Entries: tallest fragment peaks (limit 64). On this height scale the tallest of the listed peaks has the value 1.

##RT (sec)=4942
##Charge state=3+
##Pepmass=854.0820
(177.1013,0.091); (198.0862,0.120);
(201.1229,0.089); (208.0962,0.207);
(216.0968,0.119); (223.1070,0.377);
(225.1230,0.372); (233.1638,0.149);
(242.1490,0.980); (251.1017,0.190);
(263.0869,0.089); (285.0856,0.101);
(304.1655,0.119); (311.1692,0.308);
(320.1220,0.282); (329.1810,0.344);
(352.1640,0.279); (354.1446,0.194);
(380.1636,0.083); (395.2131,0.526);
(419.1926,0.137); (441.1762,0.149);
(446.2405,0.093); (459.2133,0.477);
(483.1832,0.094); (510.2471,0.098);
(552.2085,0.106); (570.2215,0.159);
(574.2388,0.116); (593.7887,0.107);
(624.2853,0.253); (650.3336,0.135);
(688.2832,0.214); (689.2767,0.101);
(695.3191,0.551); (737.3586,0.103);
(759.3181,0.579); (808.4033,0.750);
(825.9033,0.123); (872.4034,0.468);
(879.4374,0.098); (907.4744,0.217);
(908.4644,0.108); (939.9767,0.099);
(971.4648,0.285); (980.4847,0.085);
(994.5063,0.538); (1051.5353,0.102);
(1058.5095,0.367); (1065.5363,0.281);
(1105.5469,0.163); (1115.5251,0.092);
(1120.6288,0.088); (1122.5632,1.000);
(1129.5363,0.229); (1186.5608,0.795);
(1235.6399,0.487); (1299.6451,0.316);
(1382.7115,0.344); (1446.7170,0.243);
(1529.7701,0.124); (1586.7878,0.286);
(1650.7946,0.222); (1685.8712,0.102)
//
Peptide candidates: {"LQSYW[Trp->Kynurenin]EVGFFLGASVLANDHM[Oxidation]R": "highly likely"}
Modifications: oxidation to kynurenine on W5 and oxidation on M21 | Molecular formula: C116H170N30O34S | Precursor error: +1.0 ppm | Intensity explained: 85% | Protein match: mitogen-activated protein kinase kinase kinase (MAP3K5, A0A8C0M897) | Protein's organism: Canis lupus
Ion assignments:
int. QS-H2O	198.0862
int. QS	216.0968
int. SY-CO	223.1070
b2-NH3	225.1230
b2	242.1490
int. SY	251.1017
int. VGF	304.1655
b3-H2O	311.1692
int. W[Trp->Kynurenin]E	320.1220
b3	329.1810
int. GFF	352.1640
int. YW[Trp->Kynurenin]	354.1446
y6++	380.1636
y3-CH4SO	395.2131
int. W[Trp->Kynurenin]EV	419.1926
int. SYW[Trp->Kynurenin]	441.1762
y3	459.2133
int. YW[Trp->Kynurenin]E	483.1832
int. SYW[Trp->Kynurenin]E	570.2215
y4	574.2388
y11++	593.7887
y5-CH4SO	624.2853
y12++	650.3336
y5	688.2832
y6-CH4SO	695.3191
y6	759.3181
y7-CH4SO	808.4033
y15++	825.9033
y7	872.4034
y8-CH4SO	907.4744
y8	971.4648
y9-CH4SO	994.5063
y9	1058.5095
y10-CH4SO	1065.5363
y11-CH4SO	1122.5632
y10	1129.5363
y11	1186.5608
y12-CH4SO	1235.6399
y12	1299.6451
y13-CH4SO	1382.7115
y13	1446.7170
y15	1650.7946
y16-CH4SO	1685.8712

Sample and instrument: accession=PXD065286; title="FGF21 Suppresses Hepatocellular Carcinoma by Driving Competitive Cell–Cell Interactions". Sample origin: Canis lupus familiaris. The sample: strain: MDCK; material: cells; genotype: FLAG-tagged ASK1 stable expression with tetracycline-inducible Scrib shRNA; extract: biotin switch, anti-FLAG immunoprecipitation of ASK1, trypsin digest. Proteolytic enzyme: trypsin. Spectra were acquired on Q Exactive.